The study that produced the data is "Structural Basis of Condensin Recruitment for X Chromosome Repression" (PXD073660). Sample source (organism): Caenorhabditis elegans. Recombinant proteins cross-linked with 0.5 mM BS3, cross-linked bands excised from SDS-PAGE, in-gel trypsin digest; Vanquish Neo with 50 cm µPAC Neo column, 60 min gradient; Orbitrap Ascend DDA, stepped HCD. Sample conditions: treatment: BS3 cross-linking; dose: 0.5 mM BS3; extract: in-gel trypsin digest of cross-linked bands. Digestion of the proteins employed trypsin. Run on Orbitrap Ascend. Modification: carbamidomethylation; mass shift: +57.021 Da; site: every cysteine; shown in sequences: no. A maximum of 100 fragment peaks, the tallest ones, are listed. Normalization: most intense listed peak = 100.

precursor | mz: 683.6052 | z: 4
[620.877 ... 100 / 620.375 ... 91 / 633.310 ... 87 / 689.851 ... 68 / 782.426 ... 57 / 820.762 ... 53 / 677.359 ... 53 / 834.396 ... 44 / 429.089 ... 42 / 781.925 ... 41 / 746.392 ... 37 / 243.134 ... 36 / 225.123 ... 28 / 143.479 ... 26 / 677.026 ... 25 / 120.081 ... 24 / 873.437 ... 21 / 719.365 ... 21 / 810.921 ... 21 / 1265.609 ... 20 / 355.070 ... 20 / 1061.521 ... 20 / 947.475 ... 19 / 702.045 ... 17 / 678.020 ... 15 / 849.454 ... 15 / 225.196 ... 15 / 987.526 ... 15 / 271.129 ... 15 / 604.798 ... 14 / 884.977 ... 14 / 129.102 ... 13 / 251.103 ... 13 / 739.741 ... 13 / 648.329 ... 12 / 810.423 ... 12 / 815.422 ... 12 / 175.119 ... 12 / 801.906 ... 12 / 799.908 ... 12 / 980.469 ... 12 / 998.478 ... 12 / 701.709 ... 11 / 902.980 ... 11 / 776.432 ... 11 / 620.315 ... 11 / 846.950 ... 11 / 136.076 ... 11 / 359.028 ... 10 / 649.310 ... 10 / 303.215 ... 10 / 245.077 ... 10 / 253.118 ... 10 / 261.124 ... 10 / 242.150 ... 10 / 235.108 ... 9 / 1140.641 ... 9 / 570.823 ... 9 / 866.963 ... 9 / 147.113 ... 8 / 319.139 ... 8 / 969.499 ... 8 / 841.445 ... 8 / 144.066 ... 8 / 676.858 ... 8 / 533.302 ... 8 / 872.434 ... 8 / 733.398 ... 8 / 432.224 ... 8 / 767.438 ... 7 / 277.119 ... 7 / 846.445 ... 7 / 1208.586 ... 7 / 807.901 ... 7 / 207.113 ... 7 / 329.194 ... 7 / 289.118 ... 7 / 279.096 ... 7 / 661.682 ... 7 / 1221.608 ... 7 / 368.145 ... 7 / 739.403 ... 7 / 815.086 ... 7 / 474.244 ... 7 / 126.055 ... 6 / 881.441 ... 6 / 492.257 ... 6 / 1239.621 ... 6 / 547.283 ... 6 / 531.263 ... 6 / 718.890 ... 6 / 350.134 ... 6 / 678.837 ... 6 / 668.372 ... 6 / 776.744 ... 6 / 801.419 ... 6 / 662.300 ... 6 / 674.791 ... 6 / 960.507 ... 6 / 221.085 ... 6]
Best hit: unassigned